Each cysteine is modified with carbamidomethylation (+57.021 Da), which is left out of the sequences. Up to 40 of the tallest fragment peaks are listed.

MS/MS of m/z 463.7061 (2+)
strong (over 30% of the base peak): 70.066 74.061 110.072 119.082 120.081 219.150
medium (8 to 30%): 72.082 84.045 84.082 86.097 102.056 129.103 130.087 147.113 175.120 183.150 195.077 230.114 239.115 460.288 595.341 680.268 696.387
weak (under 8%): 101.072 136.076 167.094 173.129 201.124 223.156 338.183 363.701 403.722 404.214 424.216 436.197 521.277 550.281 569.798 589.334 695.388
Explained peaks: y(1) (175.120); y(3) (436.197); y(5) (680.268); a(2) (219.150); immonium V (72.082); immonium T (74.061); immonium E-18 (84.045); immonium E (102.056); immonium F (120.081)
Matches:
1. FVEDTCR - 0.90
Modifications: only the fixed ones; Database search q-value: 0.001; Protein match: Protein unc-13 homolog D (UNC13D, Q70J99); Location: 662-668; Organism: Homo sapiens; Neutral mass: 925.398 Da

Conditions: Source organism: Homo sapiens. Sample conditions: time: 1 h; method: label-free. The protease here was trypsin. Peptide fragmentation: HCD.